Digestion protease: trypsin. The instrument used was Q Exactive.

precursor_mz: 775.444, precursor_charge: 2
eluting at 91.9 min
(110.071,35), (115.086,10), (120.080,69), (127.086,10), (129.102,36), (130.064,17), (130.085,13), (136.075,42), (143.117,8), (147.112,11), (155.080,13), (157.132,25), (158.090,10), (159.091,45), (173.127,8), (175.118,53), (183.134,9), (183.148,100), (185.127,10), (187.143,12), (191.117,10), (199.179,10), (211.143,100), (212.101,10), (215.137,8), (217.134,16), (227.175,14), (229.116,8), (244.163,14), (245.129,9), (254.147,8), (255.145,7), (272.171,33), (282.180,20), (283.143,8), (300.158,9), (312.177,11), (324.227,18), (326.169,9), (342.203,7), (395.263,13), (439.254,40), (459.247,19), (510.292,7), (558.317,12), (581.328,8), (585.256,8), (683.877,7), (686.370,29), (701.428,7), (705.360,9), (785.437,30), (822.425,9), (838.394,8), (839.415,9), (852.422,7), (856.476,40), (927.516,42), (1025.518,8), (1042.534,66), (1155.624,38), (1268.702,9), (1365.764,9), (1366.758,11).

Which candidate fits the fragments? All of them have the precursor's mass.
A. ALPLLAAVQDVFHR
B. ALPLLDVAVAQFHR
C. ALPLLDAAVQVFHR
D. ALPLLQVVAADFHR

C - ALPLLDAAVQVFHR. The number of matched b and y ions is 11 for A, 11 for B, 15 for C and 10 for D.

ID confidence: 0.99
Ions assigned: imm H at 110.071, imm F at 120.080, a2+ at 157.132, y1-NH3+ at 158.090, y1+ at 175.118, int LP-CO at 183.148, b2+ at 185.127, int LL-CO at 199.179, int LP at 211.143, int LL at 227.175, int LD at 229.116, b3+ at 282.180, y2+ at 312.177, int LPL at 324.227, int LLD at 342.203, b4+ at 395.263, int PLLD at 439.254, y3+ at 459.247, int PLLDA at 510.292, y4+ at 558.317, int PLLDAA at 581.328, y5+ at 686.370, y6+ at 785.437, y7+ at 856.476, y8+ at 927.516, y9-NH3+ at 1025.518, y9+ at 1042.534, y10+ at 1155.624, y11+ at 1268.702, y12+ at 1365.764, y12+ iso1 at 1366.758